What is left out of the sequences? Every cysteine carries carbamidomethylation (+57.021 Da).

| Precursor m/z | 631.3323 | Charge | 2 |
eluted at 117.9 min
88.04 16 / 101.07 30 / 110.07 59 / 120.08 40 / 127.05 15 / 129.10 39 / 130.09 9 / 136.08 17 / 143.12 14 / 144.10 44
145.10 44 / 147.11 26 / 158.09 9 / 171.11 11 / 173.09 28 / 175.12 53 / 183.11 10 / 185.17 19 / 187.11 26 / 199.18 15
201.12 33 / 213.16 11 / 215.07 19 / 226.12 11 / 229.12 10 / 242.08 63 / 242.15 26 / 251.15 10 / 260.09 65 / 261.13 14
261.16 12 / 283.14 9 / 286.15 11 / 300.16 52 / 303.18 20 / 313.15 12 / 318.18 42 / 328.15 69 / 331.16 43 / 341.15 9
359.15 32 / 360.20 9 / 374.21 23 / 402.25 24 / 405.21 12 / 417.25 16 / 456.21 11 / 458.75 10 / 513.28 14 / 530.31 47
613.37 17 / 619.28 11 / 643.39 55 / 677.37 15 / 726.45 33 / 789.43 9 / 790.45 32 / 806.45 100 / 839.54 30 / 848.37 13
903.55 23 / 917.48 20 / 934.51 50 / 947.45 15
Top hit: [Acetyl]-GDLQYLQVQR
How sure: confident
Modified residues: acetylation on the N-terminus; Precursor mass error: +3.0 ppm; Matched intensity: 37%; Protein match: Myosin-11 (nmy-1, Q20641); Residues: 2-11
Assignments:
88.04 16 Imm-D / 101.07 30 Imm-Q / 110.07 59 ? / 120.08 40 ? / 127.05 15 ? / 129.10 39 ? / 130.09 9 ? / 136.08 17 Imm-Y / 143.12 14 ? / 144.10 44 ?
145.10 44 ? / 147.11 26 ? / 158.09 9 y(1)-NH3 / 171.11 11 ? / 173.09 28 ? / 175.12 53 y(1) / 183.11 10 ? / 185.17 19 ? / 187.11 26 ? / 199.18 15 ?
201.12 33 ? / 213.16 11 ? / 215.07 19 b(2) / 226.12 11 ? / 229.12 10 ? / 242.08 63 ? / 242.15 26 ? / 251.15 10 ? / 260.09 65 ? / 261.13 14 ?
261.16 12 ? / 283.14 9 ? / 286.15 11 ? / 300.16 52 a(3) / 303.18 20 y(2) / 313.15 12 ? / 318.18 42 ? / 328.15 69 b(3) / 331.16 43 ? / 341.15 9 ?
359.15 32 ? / 360.20 9 ? / 374.21 23 ? / 402.25 24 y(3) / 405.21 12 internal LQY / 417.25 16 ? / 456.21 11 b(4) / 458.75 10 ? / 513.28 14 y(4)-NH3 / 530.31 47 y(4)
613.37 17 ? / 619.28 11 ? / 643.39 55 y(5) / 677.37 15 ? / 726.45 33 ? / 789.43 9 y(6)-NH3 / 790.45 32 ? / 806.45 100 y(6) / 839.54 30 ? / 848.37 13 ?
903.55 23 ? / 917.48 20 y(7)-NH3 / 934.51 50 y(7) / 947.45 15 ?
Likely also present: GSDVIIM[Oxidation]LVGNK (2+, m/z 631.35): 147.11 (y(1)), 260.09 (b(3)), 261.16 (y(2)), 318.18 (y(3)), 359.15 (b(4)), 417.25 (y(4)), 677.37 (y(6)), 790.45 (y(7))

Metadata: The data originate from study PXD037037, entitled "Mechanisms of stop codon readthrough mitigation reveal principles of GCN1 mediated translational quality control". The study's record names Caenorhabditis elegans and Homo sapiens. The peptides result from digestion with trypsin. Measured on Q Exactive HF (HCD).